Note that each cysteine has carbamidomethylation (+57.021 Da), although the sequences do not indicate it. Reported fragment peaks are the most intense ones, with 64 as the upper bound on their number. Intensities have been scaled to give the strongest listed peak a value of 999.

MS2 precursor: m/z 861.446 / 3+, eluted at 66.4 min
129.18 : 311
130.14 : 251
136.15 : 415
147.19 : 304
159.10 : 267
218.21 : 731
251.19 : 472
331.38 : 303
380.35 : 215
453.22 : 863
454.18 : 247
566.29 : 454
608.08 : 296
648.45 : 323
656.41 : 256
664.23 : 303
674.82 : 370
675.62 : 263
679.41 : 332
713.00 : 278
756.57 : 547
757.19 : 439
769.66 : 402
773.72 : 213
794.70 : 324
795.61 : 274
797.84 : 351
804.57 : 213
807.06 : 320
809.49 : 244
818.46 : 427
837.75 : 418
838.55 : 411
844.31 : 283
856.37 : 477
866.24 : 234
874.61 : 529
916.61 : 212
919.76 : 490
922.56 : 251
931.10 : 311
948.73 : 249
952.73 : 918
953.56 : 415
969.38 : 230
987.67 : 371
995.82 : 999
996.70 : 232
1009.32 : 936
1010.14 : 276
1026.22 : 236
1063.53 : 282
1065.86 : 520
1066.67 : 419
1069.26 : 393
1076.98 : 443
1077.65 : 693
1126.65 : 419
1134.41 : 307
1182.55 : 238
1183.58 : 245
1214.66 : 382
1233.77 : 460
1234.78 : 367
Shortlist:
* WEHLIYQFGGHHELIEYVIAK: 99%
Matched intensity: 51%
Bond coverage: 15 of 20
From protein: Probable imidazolonepropionase (AMDHD1, Q96NU7)
Protein positions: 399-419
Measured neutral mass: 2581.316 Da
Residues whose order the peaks leave open: W1-E2, Y6-Q7, F8-H11
Peaks accounted for:
129.18,y(1)-H2O
136.15,imm. Y
147.19,y(1)
159.10,imm. W
218.21,y(2)
331.38,y(3)
453.22,b(3)
454.18,b(3) isotope
566.29,b(4)
608.08,y(10) 2+
664.23,b(16) 3+
679.41,b(5)
756.57,y(19) 3+
807.06,y(14) 2+
874.61,b(14) 2+
931.10,b(15) 2+
948.73,y(8)
952.73,y(16) 2+
995.82,b(16) 2+
1009.32,y(17) 2+
1065.86,y(18) 2+
1076.98,b(17) 2+
1077.65,y(9)
1126.65,b(18) 2+
1134.41,y(19) 2+
1183.58,b(19) 2+
1214.66,y(10)

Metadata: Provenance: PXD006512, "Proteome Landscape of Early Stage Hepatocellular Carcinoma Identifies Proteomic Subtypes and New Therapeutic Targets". Species sampled: Homo sapiens. The proteins underwent trypsin digestion. Fragmentation: HCD; instrument: Orbitrap Fusion. The fragment scans are low resolution (about ±0.5 m/z).